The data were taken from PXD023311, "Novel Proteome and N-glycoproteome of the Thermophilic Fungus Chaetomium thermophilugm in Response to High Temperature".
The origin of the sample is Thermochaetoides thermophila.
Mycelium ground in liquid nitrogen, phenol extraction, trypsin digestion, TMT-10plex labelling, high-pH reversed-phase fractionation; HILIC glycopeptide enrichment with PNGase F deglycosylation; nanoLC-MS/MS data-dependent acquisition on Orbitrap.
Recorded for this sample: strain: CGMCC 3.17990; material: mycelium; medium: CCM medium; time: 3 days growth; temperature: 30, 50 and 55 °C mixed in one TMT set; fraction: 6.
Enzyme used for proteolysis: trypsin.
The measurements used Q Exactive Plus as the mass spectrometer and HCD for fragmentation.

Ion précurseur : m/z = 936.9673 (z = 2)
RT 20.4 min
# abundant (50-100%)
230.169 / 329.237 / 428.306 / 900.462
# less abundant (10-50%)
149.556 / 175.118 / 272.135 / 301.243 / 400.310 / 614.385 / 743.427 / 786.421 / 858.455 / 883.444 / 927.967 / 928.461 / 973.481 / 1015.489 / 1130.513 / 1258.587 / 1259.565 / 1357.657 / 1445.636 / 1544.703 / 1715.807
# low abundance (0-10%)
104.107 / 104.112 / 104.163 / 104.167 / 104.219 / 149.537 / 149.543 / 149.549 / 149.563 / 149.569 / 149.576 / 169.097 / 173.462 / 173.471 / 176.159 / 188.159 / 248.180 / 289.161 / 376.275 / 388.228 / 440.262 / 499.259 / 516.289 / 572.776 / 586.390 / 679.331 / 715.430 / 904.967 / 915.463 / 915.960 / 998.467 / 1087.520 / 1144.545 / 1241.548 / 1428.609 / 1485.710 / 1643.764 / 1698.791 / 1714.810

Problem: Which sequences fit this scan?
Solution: [+229.1629]-VVWEDDNGNVQVNR (very high)

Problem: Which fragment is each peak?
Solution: 175.118 y1+; 289.161 y2+; 388.228 y3+; 516.289 y4+; 786.421 y7+; 900.462 y8+; 1015.489 y9+; 1130.513 y10+; 1259.565 y11+; 1445.636 y12+; 1544.703 y13+; 329.237 b1+; 428.306 b2+; 614.385 b3+; 743.427 b4+; 858.455 b5+; 973.481 b6+; 1087.520 b7+; 1144.545 b8+; 1258.587 b9+; 1357.657 b10+; 1485.710 b11+; 272.135 y2-NH3+; 499.259 y4-NH3+; 883.444 y8-NH3+; 998.467 y9-NH3+; 1428.609 y12-NH3+; 301.243 a1+; 400.310 a2+; 586.390 a3+; 715.430 a4+; 927.967 prec-H2O++; 928.461 prec-NH3++; 230.169 whole tag